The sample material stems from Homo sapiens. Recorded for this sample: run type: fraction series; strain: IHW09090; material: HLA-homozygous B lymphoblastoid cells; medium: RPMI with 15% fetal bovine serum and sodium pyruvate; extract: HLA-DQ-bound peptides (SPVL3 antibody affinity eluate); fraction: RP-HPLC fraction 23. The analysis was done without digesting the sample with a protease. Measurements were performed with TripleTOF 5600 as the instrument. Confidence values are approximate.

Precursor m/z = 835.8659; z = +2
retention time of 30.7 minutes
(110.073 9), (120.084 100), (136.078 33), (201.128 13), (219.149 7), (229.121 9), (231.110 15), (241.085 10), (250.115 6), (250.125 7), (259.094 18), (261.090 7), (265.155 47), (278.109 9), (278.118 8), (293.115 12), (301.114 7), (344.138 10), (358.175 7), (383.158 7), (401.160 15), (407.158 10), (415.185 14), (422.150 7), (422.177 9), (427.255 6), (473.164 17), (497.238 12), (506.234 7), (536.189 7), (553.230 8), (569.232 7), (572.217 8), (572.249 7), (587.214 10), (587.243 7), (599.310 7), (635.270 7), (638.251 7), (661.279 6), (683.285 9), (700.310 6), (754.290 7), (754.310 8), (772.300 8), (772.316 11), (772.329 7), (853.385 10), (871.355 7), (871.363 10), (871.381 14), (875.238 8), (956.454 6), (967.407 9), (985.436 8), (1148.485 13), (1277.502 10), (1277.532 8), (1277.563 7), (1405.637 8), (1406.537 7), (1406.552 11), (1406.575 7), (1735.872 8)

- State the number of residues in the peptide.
  15 residues.

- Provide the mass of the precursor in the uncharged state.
  1669.717 Da, the result of (m/z minus 1.00728) times 2.

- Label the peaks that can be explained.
  265.155,y2
415.185,b4
772.316,b8
871.381,b9
985.436,b10
1148.485,b11
1277.532,b12
1406.575,b13
754.310,b8-H2O
853.385,b9-H2O
967.407,b10-H2O
301.114,internal DGQ
407.158,internal NYE
136.078,Y immonium

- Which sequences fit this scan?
  ADIDGDGQVNYEEFV
Probability: 99%

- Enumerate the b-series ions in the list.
  b4, b8, b9, b10, b11, b12 and b13.

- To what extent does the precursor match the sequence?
  We calculate m/z 835.8627, so the error is +3.9 ppm.

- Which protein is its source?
  Calmodulin-1 (CALM1, P0DP23), residues 129 to 143.